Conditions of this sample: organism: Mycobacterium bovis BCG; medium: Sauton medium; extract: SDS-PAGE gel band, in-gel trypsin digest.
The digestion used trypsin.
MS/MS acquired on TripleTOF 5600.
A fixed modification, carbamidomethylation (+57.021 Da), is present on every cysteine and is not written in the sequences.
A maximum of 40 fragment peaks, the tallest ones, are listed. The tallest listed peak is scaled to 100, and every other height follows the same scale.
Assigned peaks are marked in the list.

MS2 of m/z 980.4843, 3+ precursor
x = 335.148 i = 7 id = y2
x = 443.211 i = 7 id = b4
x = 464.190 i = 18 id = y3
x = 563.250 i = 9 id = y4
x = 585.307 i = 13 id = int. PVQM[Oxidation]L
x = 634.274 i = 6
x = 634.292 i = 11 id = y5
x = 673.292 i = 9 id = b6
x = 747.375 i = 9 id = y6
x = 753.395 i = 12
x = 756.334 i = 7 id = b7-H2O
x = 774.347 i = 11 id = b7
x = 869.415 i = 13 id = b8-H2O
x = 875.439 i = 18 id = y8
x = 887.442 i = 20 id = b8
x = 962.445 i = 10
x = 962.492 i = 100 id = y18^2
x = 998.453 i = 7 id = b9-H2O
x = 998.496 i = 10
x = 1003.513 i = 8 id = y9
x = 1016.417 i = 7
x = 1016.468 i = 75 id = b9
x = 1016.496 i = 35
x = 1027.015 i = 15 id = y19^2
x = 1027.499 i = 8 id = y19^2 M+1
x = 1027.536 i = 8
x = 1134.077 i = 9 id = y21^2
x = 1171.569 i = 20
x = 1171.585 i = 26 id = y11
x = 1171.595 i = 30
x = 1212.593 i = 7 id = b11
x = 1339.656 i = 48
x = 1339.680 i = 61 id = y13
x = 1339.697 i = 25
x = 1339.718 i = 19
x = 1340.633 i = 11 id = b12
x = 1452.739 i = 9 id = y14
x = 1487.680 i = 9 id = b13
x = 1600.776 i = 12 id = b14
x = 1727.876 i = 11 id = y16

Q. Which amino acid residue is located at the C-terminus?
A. R (arginine).

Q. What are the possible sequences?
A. LDDVTETLEPVQM[Oxidation]LPAPAQGALAVECR
Est. probability: 0.99